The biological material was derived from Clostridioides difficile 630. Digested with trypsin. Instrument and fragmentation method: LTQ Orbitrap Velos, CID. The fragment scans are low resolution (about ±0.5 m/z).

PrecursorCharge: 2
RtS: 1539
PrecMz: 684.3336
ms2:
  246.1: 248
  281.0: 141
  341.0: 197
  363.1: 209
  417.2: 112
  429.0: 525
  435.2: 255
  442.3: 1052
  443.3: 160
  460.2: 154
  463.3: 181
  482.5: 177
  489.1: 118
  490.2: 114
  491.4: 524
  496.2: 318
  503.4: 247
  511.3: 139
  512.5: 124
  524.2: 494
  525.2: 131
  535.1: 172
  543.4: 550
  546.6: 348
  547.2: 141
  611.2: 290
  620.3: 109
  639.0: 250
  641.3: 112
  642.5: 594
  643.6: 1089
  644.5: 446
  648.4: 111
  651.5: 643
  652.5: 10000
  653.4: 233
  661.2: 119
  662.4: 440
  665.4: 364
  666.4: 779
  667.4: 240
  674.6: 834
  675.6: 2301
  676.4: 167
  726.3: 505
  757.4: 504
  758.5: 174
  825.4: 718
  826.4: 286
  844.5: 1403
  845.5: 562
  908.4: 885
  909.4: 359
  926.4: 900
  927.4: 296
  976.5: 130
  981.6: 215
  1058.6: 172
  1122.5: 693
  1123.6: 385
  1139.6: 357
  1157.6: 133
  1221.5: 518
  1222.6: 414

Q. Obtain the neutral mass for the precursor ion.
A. 1366.653 Da [(m/z − 1.00728) × 2].

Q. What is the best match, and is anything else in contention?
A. [-17.0265]-QM[+15.9949]QHSDVTPVVK (prob. 0.99)

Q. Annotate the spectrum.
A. 675.6 is prec-H2O^2+ | 844.5 is y8 | 442.3 is y4 | 926.4 is b8 | 908.4 is b8-H2O | 825.4 is b7 | 1122.5 is b10 | 642.5 is y6 | 845.5 is y8 13C | 543.4 is y5 | 491.4 is y9^2+ | 1221.5 is b11 | 726.3 is b6 | 757.4 is y7 | 524.2 is b4 | 1222.6 is b11 13C | 1123.6 is b10 13C | 496.2 is a4 | 927.4 is b8 13C | 611.2 is b5 | 826.4 is b7 13C | 246.1 is y2 | 981.6 is y9 | 758.5 is y7 13C | 443.3 is y4 13C | 525.2 is b4 13C

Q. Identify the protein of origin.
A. Ferredoxin (CD630_02950, Q18D37), residues 182 to 193.

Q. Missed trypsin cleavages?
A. There are none.